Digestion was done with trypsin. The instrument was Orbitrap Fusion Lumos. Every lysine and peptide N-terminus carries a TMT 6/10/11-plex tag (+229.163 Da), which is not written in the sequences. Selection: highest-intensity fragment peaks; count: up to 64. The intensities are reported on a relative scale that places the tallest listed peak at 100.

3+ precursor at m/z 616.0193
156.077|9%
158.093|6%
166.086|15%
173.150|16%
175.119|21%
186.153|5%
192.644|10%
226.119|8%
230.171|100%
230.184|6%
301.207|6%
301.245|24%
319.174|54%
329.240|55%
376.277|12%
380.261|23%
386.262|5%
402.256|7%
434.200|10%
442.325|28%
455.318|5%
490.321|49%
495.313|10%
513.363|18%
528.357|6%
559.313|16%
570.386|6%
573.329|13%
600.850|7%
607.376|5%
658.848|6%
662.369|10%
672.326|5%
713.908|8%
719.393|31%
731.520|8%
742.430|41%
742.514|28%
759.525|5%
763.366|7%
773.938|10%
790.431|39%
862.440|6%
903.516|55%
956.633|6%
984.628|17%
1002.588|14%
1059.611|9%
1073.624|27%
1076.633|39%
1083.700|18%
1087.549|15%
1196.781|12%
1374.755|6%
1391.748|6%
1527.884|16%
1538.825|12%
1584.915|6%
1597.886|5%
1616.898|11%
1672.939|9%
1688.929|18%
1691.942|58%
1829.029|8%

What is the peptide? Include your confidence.
ATKPQVLSEDGSR
Chance of being right: 99%

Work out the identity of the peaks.
175.119 (y1) | 319.174 (y3) | 434.200 (y4) | 763.366 (y7) | 862.440 (y8) | 1087.549 (y10) | 301.207 (b1) | 402.256 (b2) | 759.525 (b3) | 380.261 (b3²⁺) | 984.628 (b5) | 1083.700 (b6) | 1196.781 (b7) | 1527.884 (b10) | 1584.915 (b11) | 158.093 (y1-NH3) | 713.908 (y11-H2O²⁺) | 731.520 (a3) | 956.633 (a5) | 230.171 (whole tag)

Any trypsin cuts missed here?
The peptide contains none.

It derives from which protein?
HEAT repeat-containing protein 5A (HEATR5A, A0A8C0SFF0), residues 1724 to 1736 (other genes whose proteins hold it: 1).

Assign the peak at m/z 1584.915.
Ion: b11. m/z: 1584.915. Corresponds to the first 11 residues (ATKPQVLSEDG), charge 1+.

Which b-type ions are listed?
b1, b2, b3, b5, b6, b7, b10 and b11.